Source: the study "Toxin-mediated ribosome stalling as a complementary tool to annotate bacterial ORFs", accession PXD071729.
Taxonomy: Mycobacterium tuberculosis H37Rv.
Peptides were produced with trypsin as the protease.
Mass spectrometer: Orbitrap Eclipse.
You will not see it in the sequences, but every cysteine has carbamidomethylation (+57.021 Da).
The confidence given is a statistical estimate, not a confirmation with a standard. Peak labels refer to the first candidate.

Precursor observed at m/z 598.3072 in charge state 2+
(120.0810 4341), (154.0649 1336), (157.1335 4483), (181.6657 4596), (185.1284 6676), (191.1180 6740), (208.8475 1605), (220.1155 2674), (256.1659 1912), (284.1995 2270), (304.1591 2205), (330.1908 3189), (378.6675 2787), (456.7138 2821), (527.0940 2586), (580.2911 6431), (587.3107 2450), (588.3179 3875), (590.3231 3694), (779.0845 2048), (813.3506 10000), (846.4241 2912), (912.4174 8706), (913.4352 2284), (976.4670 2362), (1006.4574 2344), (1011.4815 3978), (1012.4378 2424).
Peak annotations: [(304.1591, "y2 +ER"), (378.6675, "y6^2"), (813.3506, "y7 +G"), (912.4174, "y8 +V"), (456.7138, "y8^2"), (1011.4815, "y9 +V"), (185.1284, "b2 +AL"), (284.1995, "b3 +V"), (157.1335, "a2"), (256.1659, "internal-VVG")]
Suggested sequence: ALVVGHADEER (confidence 99%)
Elemental formula: C50H82N16O18; Theoretical neutral mass: 1194.5993 Da; Error: +0.5 ppm; Explained intensity: 44%; Protein's organism: Mycobacterium tuberculosis; Precursor neutral mass: 1194.600 Da; Residues the ladder does not order: A1-L2, H6-E9, E10-R11